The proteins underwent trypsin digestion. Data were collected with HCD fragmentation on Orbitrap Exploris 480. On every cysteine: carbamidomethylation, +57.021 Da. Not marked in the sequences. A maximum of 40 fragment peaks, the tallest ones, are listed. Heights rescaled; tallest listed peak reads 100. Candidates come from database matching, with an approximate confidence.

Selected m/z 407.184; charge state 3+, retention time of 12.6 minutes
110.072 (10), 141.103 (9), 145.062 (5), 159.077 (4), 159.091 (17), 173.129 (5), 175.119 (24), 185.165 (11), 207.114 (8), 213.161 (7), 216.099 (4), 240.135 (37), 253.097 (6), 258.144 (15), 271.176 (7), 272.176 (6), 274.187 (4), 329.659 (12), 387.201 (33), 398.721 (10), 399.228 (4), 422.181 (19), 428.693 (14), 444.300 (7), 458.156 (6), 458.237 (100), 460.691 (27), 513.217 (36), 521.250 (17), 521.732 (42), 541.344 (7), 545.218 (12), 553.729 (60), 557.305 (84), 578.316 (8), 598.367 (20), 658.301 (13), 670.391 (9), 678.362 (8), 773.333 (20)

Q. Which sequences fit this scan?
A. IWM(ox)DHVSCR (confidence 99%)

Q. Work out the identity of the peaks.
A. immonium H (110.072) | immonium W (159.091) | y1 (175.119) | a2 (272.176) | y5^2 (329.659) | y3 (422.181) | y7-64^2 (428.693) | y7^2 (460.691) | y4 (521.250) | y8-64^2 (521.732) | y8-17^2 (545.218) | y8^2 (553.729) | y5 (658.301) | y6 (773.333)
Likely interfering peptide: GSLVAPDR, 2+, precursor 407.72. Ions: b2 (145.062) | b3 (258.144) | y3 (387.201) | y4 (458.237) | y5 (557.305) | y6 (670.391)